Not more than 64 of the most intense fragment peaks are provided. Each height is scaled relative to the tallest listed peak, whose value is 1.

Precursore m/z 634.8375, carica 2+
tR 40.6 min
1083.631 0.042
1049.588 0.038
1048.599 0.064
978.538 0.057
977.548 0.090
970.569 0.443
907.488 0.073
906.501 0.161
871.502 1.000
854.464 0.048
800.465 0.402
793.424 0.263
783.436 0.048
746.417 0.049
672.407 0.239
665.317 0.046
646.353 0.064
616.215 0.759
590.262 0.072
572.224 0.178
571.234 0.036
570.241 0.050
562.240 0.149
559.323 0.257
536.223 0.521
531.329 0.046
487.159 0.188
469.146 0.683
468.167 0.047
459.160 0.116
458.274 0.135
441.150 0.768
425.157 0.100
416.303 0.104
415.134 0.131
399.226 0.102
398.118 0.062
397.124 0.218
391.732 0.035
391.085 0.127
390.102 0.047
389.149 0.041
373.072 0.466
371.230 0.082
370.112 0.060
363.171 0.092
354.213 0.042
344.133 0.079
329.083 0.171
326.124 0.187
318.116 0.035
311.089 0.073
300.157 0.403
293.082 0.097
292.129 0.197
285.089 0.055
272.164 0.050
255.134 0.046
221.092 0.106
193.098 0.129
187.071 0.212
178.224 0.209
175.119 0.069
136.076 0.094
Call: GYAAIFDDLRK, probability 85%
Modified residues: none
Calculated monoisotopic mass: 1267.6561 Da
Mass error: +3.4 ppm
Explained intensity: 13%
Cleavages seen: 7 of 10
Neutral mass: 1267.660 Da
Stretches of unproven order: G1-Y2, L9-K11
Annotated peaks:
416.303 y3
531.329 y4
646.353 y5
793.424 y6
906.501 y7
977.548 y8
1048.599 y9
221.092 b2
292.129 b3
363.171 b4
193.098 a2
136.076 immonium Y

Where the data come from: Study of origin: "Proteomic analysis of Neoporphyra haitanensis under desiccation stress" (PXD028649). Sampled organism(s): Pyropia haitanensis. Sample conditions: material: thalli; treatment: desiccation to 5% relative water content. Proteolytic enzyme: trypsin. Precursors were fragmented using HCD; instrument: Orbitrap Fusion Lumos.